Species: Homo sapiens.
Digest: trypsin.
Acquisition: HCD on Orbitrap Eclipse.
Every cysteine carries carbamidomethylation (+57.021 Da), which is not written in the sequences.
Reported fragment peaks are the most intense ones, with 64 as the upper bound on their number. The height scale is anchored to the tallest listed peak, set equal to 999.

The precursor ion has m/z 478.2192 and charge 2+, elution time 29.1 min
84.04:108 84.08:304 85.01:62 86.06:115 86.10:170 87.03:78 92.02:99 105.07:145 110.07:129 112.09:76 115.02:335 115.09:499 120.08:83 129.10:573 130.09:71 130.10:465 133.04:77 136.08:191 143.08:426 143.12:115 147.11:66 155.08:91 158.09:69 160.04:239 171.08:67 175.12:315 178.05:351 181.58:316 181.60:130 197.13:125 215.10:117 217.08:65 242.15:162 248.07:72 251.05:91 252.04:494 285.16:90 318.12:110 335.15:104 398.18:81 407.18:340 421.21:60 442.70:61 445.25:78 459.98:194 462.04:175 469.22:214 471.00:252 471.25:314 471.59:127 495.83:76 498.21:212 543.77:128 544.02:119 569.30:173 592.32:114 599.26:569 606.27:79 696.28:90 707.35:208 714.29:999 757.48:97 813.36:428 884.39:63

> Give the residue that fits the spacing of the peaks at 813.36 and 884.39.
Observed 71.03, residue mass 71.04, matched to alanine (A).

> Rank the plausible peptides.
1) AAVDTYCR [99%]

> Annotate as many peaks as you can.
175.12 (y1), 335.15 (y2), 498.21 (y3), 599.26 (y4), 714.29 (y5), 813.36 (y6), 407.18 (y6(2+)), 884.39 (y7), 442.70 (y7(2+)), 143.08 (b2), 242.15 (b3), 158.09 (y1-17), 318.12 (y2-17), 696.28 (y5-18), 398.18 (y6-18(2+)), 115.09 (a2), 469.22 (p-18(2+)), 112.09 (imm(R-17)), 133.04 (imm(C(cam))), 136.08 (imm(Y))

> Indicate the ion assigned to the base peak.
The signal at m/z 714.29 is annotated y5: the last 5 residues (DTYCR), charge 1+.

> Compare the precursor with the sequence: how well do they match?
m/z calculated: 478.2187. Resulting error: +1.0 ppm.